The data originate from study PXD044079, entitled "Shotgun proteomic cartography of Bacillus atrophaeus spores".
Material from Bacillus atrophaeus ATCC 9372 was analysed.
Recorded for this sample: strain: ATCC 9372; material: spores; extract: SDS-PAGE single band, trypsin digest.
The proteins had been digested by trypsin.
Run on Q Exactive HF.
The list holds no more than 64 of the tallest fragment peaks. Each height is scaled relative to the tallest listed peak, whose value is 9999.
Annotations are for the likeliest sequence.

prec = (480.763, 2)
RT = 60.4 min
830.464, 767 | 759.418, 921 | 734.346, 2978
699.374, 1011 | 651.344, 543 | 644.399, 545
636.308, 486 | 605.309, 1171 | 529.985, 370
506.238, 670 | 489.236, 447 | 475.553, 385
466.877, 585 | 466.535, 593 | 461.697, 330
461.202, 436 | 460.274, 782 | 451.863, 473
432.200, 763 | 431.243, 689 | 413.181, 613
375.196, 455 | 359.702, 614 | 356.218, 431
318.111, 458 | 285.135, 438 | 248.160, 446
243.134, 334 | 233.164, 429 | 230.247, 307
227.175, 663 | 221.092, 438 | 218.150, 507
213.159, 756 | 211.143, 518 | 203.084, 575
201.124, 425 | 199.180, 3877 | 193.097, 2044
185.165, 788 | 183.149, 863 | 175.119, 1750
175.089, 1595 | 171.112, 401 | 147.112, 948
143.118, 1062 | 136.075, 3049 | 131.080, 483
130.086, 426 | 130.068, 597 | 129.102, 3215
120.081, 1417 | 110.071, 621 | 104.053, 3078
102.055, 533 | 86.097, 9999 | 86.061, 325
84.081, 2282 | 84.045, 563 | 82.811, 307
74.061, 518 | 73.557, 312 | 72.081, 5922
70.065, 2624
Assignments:
  175.119 y1
  375.196 y3
  506.238 y4
  605.309 y5
  734.346 y6
  227.175 b2
  356.218 b3
  199.180 a2
  243.134 internal IE
  72.081 V immonium
  84.045 E-H2O immonium
  86.097 L/I immonium
  102.055 E immonium
  104.053 M immonium
Top candidate: IIEVMAER
How sure: 0.99
Next best: none
Elemental formula: C41H73N11O13S | Theoretical neutral mass: 959.5110 Da | Bond coverage: 5 of 7 | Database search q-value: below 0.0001 | Protein: DegV family protein (BATR1942_03170, A0ABM5LUK0) | Position in protein: 215-222 | Protein's organism: Bacillus atrophaeus | Order not shown by the fragments: A6-E7
Probable co-eluting peptide: MADAILEAK/2 at m/z 481.25, with y1 147.112, b2 203.084, y2 218.150, b3 318.111, y4 460.274, y6 644.399, y7 759.418, y8 830.464